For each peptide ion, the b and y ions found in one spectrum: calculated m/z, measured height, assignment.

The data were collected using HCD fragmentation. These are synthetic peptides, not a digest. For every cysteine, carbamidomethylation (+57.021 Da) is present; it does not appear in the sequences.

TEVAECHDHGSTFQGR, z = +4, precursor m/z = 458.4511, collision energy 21
751.32 ... 0.13 y13++
736.30 ... 0.02 b13++
715.80 ... 0.10 y12++
695.35 ... 0.02 y6
662.76 ... 0.06 b12++
651.28 ... 0.05 y11++
612.24 ... 0.03 b11++
608.32 ... 0.05 y5
577.25 ... 0.10 y15+++
540.21 ... 0.01 b9++
534.24 ... 1.00 y14+++
507.27 ... 0.07 y4
502.73 ... 0.01 y9++
501.21 ... 0.19 y13+++
477.53 ... 0.03 y12+++
442.18 ... 0.02 b12+++
434.52 ... 0.04 y11+++
408.50 ... 0.03 b11+++
360.20 ... 0.16 y3
330.17 ... 0.02 b3
254.14 ... 0.03 y4++
232.14 ... 0.08 y2
231.10 ... 0.28 b2
175.12 ... 0.01 y1

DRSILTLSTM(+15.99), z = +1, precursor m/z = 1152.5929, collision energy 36
1037.57 ... 0.83 y9
987.55 ... 1.00 b9
886.50 ... 0.33 b8
799.47 ... 0.42 b7
686.38 ... 0.38 b6
585.34 ... 0.50 b5
472.25 ... 0.33 b4
467.22 ... 0.17 y4
359.17 ... 0.46 b3
354.13 ... 0.25 y3
267.10 ... 0.29 y2
166.05 ... 0.25 y1

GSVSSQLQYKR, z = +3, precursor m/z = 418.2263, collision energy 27
922.51 ... 0.02 y7
835.48 ... 0.03 y6
707.42 ... 0.11 y5
594.34 ... 0.12 y4
554.81 ... 0.22 y9++
505.27 ... 1.00 y8++
466.28 ... 0.08 y3
461.76 ... 0.24 y7++
418.24 ... 0.07 y6++
354.21 ... 0.02 y5++
303.21 ... 0.02 y2
175.12 ... 0.05 y1
145.06 ... 0.07 b2

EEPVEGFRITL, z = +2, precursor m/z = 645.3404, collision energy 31
1031.59 ... 0.49 y9
934.54 ... 0.29 y8
835.47 ... 1.00 y7
706.42 ... 0.50 y6
649.40 ... 0.07 y5
516.30 ... 0.68 y9++
502.33 ... 0.05 y4
356.15 ... 0.03 b3
259.09 ... 0.16 b2
233.15 ... 0.07 y2
132.10 ... 0.04 y1

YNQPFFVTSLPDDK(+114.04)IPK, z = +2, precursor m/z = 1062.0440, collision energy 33
1717.92 ... 0.17 y14
1620.86 ... 0.05 y13
1473.79 ... 0.13 y12
1326.73 ... 0.26 y11
1227.66 ... 0.55 y10
1197.59 ... 0.01 b10
1126.61 ... 0.25 y9
1039.58 ... 0.17 y8
997.48 ... 0.02 b8
926.49 ... 1.00 y7
896.43 ... 0.08 b7
859.46 ... 0.02 y14++
829.44 ... 0.02 y6
797.36 ... 0.08 b6
714.41 ... 0.19 y5
650.29 ... 0.03 b5
599.39 ... 0.21 y4
503.22 ... 0.13 b4
406.17 ... 0.30 b3
357.25 ... 0.05 y3
278.11 ... 0.49 b2
244.17 ... 0.61 y2
147.11 ... 0.07 y1

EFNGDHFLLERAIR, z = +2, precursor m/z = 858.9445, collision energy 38
1429.69 ... 0.03 b12
1154.68 ... 0.03 y9
1073.51 ... 0.06 b9
1017.62 ... 0.07 y8
960.42 ... 0.04 b8
870.55 ... 0.08 y7
847.34 ... 0.08 b7
794.42 ... 0.04 y13++
757.47 ... 0.05 y6
720.89 ... 0.03 y12++
700.27 ... 0.10 b6
663.87 ... 0.05 y11++
644.38 ... 0.03 y5
577.84 ... 1.00 y9++
515.34 ... 0.07 y4
509.31 ... 0.04 y8++
359.24 ... 0.14 y3
288.20 ... 0.04 y2
277.12 ... 0.07 b2
175.12 ... 0.54 y1